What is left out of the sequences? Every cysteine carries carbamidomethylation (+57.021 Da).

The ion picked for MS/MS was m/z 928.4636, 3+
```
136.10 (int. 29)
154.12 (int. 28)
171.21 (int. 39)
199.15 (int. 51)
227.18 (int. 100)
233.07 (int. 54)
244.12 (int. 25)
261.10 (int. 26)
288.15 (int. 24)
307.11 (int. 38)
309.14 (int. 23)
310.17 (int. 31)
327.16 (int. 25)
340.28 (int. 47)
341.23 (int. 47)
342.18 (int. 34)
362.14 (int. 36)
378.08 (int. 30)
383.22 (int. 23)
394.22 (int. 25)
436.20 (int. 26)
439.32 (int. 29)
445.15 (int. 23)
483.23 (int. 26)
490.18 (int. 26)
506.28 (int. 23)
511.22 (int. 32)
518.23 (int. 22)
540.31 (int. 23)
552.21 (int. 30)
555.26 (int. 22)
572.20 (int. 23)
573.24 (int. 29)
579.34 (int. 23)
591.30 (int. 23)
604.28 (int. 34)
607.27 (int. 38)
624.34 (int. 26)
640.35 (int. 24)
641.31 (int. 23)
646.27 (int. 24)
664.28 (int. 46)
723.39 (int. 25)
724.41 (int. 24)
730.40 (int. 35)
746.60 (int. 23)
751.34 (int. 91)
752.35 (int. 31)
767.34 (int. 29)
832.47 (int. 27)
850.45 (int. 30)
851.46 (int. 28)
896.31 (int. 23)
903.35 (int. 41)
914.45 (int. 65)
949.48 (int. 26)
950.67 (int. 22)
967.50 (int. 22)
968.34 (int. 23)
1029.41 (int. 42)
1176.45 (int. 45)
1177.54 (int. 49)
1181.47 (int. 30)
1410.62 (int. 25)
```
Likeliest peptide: ILLVGSGPIVIGQACEFDYSGTQACK
P(correct): 99%
Modifications: only the fixed ones; Elemental formula: C122H195N31O39S2; Theoretical neutral mass: 2782.3670 Da; Mass error: +0.7 ppm; Explained intensity: 45%; Bonds covered: 16 of 25; From protein: Carbamoyl phosphate synthase large chain (carB, Q110M4); Location: 10-35; Organism: Trichodesmium erythraeum; Order not fixed by the main ion series: G5-G7, P8-I9, I11-Q13, A14-E16, C25-K26
Peak labels:
227.18	b2
751.34	y7
914.45	y8
199.15	a2
340.28	b3
664.28	y6
1176.45	y10
1029.41	y9
307.11	y2
607.27	y5
752.35	y7 13C
378.08	y3
850.45	b9
439.32	b4
136.10	imm Y
154.12	y2++
832.47	b9-H2O
624.34	b13++
949.48	b10
646.27	y6-H2O
640.35	b7
896.31	y8-H2O
506.28	y4
967.50	y17++

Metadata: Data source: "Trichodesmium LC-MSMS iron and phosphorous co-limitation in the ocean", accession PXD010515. The sample material stems from Trichodesmium erythraeum IMS101. Sample details: strain: IMS101. The proteins had been digested by trypsin. The instrument in this experiment was Orbitrap Fusion. MS2 resolution: low (0.5 m/z tolerance).